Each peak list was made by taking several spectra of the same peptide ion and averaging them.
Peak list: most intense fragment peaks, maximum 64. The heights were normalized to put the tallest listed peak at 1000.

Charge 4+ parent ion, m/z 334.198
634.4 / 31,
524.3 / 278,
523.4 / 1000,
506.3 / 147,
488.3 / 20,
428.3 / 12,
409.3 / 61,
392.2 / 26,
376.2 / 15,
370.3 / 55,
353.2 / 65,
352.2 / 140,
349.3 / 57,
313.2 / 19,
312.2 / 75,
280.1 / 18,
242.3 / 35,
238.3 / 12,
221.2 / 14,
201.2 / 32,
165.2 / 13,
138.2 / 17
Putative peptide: QQLLSLKPNHR
ID confidence: 90%
Could also be: -
Modified residues: none | Formula: C58H100N20O16 | Theoretical neutral mass: 1332.7626 Da | Backbone bonds with an ion: 3 of 10
Fragment ions: 312.2 -> y2, 523.4 -> y4, 370.3 -> b3, 409.3 -> y3-17, 506.3 -> y4-17, 634.4 -> y5-17, 352.2 -> b3-18, 524.3 -> y4 isotope

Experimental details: Biological source: Zea mays. Fragmented by HCD. The fragment scans are low resolution (about ±0.5 m/z).